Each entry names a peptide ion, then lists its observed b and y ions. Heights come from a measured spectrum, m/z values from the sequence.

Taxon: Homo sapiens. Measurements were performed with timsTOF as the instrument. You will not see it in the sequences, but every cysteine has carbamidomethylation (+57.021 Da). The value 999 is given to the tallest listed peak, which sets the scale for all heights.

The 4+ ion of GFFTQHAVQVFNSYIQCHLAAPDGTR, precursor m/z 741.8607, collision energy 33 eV
333.1881	439	y3
395.1876	528	b7 2+
444.7218	552	b8 2+
453.2133	772	b4
508.7511	999	b9 2+
545.2678	999	y5
558.2853	845	b10 2+
616.3049	593	y6
669.8328	73	y12 2+
687.3420	707	y7
751.3644	650	y13 2+
789.3679	414	b7
794.8805	796	y14 2+
800.4261	601	y8
851.9019	414	y15 2+
888.4363	309	b8
925.4362	634	y16 2+
937.4850	487	y9
1016.4949	609	b9
1115.5632	577	b10
1192.5819	179	y21 2+

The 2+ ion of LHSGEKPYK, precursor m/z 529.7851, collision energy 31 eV
251.1503	646	b2
310.1761	679	y2
338.1823	431	b3
407.2289	516	y3
535.3239	679	y4
721.3879	131	y6
808.4199	999	y7
945.4789	202	y8

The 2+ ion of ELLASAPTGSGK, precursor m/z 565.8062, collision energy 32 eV
243.1339	450	b2
291.1663	321	y3
348.1878	459	y4
356.2180	283	b3
449.2354	189	y5
546.2882	999	y6
617.3253	678	y7
704.3574	738	y8
775.3945	463	y9
840.4462	51	b9
888.4785	287	y10
1001.5626	347	y11

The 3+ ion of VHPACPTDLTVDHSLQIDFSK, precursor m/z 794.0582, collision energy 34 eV
237.1346	739	b2
381.2133	98	y3
496.2369	348	b9 2+
496.2402	999	y4
722.3379	815	b13 2+
737.3828	565	y6
850.4669	576	y7
937.4989	510	y8
1000.4807	988	b18 2+
1072.5200	923	y19 2+
1074.0149	782	b19 2+
1074.5579	521	y9
1502.7849	98	y13

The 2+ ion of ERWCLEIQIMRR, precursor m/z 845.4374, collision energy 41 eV
472.2303	999	b3
745.3450	731	b5
945.5298	476	y7
987.4717	302	b7
1058.6139	516	y8
1218.6445	563	y9

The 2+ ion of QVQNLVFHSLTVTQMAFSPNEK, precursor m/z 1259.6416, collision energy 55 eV
276.1554	948	y2
390.1983	999	y3
574.2831	784	y5
792.3887	784	y7
923.4291	443	y8
966.5156	683	b8

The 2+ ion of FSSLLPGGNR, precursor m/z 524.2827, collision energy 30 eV
235.1077	152	b2
403.2048	119	y4
435.2238	384	b4
500.2576	999	y5
548.3079	185	b5
613.3416	320	y6
726.4257	94	y7
813.4577	155	y8
900.4897	88	y9

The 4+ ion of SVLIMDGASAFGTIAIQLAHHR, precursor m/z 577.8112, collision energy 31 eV
413.2758	412	b4
449.2368	168	y3
473.2725	441	y8 2+
520.2739	395	y4
608.8491	453	y11 2+
633.3580	378	y5
659.3433	360	b6
682.3833	999	y12 2+
761.4165	685	y6
761.4178	761	y14 2+
825.4471	349	y16 2+
945.5377	459	y8
1216.6909	308	y11